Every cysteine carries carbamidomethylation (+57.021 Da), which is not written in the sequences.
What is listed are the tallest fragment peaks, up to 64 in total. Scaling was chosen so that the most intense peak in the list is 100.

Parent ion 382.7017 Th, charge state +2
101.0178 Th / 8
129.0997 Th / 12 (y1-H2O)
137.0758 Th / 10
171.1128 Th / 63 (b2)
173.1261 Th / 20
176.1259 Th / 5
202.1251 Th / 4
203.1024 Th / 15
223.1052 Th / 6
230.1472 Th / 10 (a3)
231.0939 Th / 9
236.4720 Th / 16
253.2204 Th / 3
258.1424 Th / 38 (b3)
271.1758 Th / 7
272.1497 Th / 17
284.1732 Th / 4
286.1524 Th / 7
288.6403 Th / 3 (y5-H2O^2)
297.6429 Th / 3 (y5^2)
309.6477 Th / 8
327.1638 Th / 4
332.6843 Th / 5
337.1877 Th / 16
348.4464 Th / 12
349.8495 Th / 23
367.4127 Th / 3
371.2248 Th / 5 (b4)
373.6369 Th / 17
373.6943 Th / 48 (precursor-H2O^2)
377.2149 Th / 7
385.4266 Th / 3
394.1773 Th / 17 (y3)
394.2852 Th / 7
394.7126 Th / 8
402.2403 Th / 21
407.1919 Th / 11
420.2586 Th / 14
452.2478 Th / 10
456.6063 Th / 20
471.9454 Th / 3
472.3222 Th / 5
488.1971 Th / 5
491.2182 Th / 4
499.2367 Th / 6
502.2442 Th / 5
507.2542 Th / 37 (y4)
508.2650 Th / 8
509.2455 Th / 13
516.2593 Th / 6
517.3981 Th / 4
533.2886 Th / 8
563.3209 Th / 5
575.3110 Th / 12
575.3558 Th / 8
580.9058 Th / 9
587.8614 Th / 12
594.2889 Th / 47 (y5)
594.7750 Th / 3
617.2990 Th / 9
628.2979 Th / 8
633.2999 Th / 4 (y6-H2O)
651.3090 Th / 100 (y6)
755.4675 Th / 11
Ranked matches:
#1 LGSISCK (highly likely)
Modifications: only the fixed ones
Calculated mass: 763.3898 Da
Precursor error: -1.3 ppm
Backbone bonds with an ion: 4 of 6
From protein: Tyrosine--tRNA ligase, cytoplasmic (YARS1, P54577)
Position in protein: 514-520
Protein's organism: Homo sapiens
Measured neutral mass: 763.389 Da

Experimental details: organism=Homo sapiens. Proteomic effects of CRISPR/Cas9-mediated POR knockdown in the human hepatic cell line HepaRG were studied. Two independent POR knockdown lines were compared with a vector control line using label-free LC-MS/MS, with three biological replicates each. Sample details: strain: HepaRG; material: differentiated HepaRG cells. Proteins were cut into peptides with trypsin. Which instrument? 6550 iFunnel Q-TOF LC/MS.